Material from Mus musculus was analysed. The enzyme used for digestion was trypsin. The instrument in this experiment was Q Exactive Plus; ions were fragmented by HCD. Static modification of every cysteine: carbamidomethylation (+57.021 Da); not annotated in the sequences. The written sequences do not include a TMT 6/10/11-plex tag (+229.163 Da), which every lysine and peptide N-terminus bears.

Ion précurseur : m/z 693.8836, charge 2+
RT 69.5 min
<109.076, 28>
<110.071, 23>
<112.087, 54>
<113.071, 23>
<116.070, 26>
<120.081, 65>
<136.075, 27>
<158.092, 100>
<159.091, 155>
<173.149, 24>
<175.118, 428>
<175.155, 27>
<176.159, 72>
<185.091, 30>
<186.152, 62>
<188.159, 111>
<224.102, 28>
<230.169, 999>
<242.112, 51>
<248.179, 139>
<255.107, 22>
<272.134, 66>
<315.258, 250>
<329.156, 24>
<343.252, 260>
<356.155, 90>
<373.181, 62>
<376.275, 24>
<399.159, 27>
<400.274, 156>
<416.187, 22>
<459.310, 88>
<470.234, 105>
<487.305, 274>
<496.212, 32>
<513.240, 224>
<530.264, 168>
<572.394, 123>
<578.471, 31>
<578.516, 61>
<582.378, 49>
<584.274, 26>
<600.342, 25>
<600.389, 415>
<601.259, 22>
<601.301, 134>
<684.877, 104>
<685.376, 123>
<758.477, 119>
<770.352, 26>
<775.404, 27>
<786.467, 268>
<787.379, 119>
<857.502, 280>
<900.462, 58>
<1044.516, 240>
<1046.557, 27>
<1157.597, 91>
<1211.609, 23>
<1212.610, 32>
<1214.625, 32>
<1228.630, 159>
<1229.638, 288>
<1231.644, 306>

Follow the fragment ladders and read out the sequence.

The uncharged mass of the precursor at m/z 693.8836 (2+) is 1385.753 Da.

We read the y series from the C-terminus, starting from water plus a proton (19.018):
y1 175.118: +156.100 = R
y? 530.264: +355.146 = an unassigned stretch
y? 601.301: +71.037 = A
y? 787.379: +186.078 = W
y? 900.462: +113.083 = L/I
y? 1044.516: +144.054 = possibly G + S (order not shown)
Step from the last y ion to MH+: 342.24 = L/I with the terminal +229.16

The b ions, taken from the N-terminus, build up from a proton (1.007):
b1 343.252: +342.245 = L/I with the terminal +229.16
b2 400.274: +57.022 = G
b3 487.305: +87.031 = S
b4 600.389: +113.084 = L/I
b5 786.467: +186.078 = W
b6 857.502: +71.035 = A

Putting the steps together: LGSLWA[355.146]R. This is not a full sequence. I and L are not distinguished.

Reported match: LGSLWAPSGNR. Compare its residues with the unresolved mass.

The gap of 355.146 is PSGN, calculated 355.149.
Whole peptide: calculated 1385.762 Da, measured 1385.753.

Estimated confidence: 0.99
Peak labels: 112.087 R-NH3 immonium, 158.092 y1-NH3, 159.091 W immonium, 175.118 y1, 185.091 int PS, 224.102 int PSG-H2O, 230.169 tag ion, 242.112 int PSG, 272.134 y2-NH3, 315.258 a1, 329.156 y3-NH3, 343.252 b1, 356.155 int PSGN, 400.274 b2, 416.187 y4-NH3, 459.310 a3, 487.305 b3, 513.240 y5-NH3, 530.264 y5, 572.394 a4, 582.378 b4-H2O, 584.274 y6-NH3, 600.389 b4, 601.301 y6, 684.877 p-H2O 2+, 685.376 p-NH3 2+, 758.477 a5, 770.352 y7-NH3, 786.467 b5, 787.379 y7, 857.502 b6, 900.462 y8, 1044.516 y10